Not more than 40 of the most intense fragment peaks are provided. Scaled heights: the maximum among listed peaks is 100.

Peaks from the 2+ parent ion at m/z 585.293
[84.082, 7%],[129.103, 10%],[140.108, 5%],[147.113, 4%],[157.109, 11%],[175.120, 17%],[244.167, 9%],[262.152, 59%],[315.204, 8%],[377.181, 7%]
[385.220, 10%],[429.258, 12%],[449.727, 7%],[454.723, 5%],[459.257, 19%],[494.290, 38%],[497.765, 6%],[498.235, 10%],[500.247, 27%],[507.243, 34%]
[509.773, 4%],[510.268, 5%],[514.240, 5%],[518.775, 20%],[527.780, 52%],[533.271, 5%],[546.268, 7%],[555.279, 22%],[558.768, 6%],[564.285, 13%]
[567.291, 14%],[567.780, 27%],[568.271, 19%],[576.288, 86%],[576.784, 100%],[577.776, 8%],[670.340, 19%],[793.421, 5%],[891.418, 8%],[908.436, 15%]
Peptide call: DLRDHRDSR - 0.98
Formula: C45H76N20O17; Calculated monoisotopic mass: 1168.5697 Da; Explained intensity: 60%; Backbone bonds with an ion: 6 of 8; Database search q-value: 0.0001; Species: Homo sapiens; Observed mass: 1168.571 Da; Order not fixed by the main ion series: L2-R3, H5-R6
Annotated peaks: {"175.120": "y1", "262.152": "y2", "377.181": "y3", "670.340": "y5", "527.780": "y8(2+)", "385.220": "b3", "500.247": "b4", "908.436": "b7", "454.723": "b7(2+)", "498.235": "b8(2+)", "157.109": "y1-H2O", "518.775": "y8-H2O(2+)", "891.418": "b7-NH3", "576.288": "p-H2O(2+)", "576.784": "p-NH3(2+)"}

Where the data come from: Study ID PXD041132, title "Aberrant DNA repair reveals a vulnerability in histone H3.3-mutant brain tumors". The sample was taken from Homo sapiens. Sample details: strain: U2OS; material: cells (histone gel bands from total extract). Digest: trypsin. Instrument: Q Exactive HF (fragmentation by HCD).